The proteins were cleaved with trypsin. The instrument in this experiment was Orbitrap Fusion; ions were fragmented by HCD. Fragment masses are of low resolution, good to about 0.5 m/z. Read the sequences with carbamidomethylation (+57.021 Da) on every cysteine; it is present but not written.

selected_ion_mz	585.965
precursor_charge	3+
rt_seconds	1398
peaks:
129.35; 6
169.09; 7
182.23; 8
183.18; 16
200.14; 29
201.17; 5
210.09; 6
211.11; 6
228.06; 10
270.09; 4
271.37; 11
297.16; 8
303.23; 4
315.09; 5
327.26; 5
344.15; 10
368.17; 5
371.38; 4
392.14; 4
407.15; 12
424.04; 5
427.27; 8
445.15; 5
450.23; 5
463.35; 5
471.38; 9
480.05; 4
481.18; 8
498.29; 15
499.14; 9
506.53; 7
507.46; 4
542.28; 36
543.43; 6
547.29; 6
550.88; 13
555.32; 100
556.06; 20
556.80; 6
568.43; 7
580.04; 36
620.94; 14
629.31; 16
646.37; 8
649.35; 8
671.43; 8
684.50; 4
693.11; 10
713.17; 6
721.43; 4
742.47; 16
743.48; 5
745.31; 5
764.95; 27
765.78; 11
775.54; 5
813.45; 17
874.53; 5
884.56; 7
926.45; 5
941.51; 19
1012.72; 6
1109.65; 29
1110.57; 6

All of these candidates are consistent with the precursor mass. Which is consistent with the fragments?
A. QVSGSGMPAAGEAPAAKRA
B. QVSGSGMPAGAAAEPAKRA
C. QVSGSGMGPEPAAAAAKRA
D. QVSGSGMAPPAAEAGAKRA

B

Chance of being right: 99%
Peak assignments:
- y12++, 555.32
- precursor-H2O+++, 580.04
- y5+, 542.28
- y12+, 1109.65
- a2+, 200.14
- y17++, 764.95
- y10+, 941.51
- y8+, 813.45
- y7+, 742.47
- b7-H2O+, 629.31
- y13++, 620.94
- y8++, 407.15
- y15++, 693.11
- b2+, 228.06
- a4+, 344.15
- y10++, 471.38
- b3-H2O+, 297.16
- y6+, 671.43
- y14++, 649.35
- y9+, 884.56
- y12+ isotope, 1110.57
- b2-NH3+, 211.11
- b2-H2O+, 210.09
- y11+, 1012.72
- y7+ isotope, 743.48
- y4+, 445.15
- b3+, 315.09
- y16++, 721.43